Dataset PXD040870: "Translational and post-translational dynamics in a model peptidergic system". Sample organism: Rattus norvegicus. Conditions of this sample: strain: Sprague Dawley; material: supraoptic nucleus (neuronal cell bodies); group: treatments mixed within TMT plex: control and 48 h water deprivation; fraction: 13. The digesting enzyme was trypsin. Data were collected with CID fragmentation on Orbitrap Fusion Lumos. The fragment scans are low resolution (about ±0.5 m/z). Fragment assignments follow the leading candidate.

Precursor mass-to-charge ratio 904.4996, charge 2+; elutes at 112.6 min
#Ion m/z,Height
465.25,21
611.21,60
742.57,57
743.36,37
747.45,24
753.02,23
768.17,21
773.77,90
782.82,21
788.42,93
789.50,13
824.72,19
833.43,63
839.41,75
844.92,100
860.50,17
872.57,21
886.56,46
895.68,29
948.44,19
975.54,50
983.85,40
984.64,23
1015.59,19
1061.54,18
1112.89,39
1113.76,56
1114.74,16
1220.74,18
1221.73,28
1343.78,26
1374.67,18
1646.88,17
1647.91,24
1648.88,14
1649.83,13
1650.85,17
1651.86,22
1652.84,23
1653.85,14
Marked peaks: y_7 at 833.43; y_8 +D at 948.44; y_9 +L at 1061.54; y_12 +SLL at 1374.67; b_4 at 747.45; b_5 +L at 860.50; b_6 +D at 975.54; prec-18^2+ at 895.68
Best hit: (+304.21)-ESLLLDMASLQQR, probability 0.90
PTMs: a TMTpro tag on the N-terminus | Theoretical neutral mass: 1806.9834 Da | Matched intensity: 18% | Bonds covered: 4 of 12 | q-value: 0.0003 | From protein: Calsyntenin-3 (Clstn3, Q8R553) | Organism: Rattus norvegicus | Observed mass: 1806.985 Da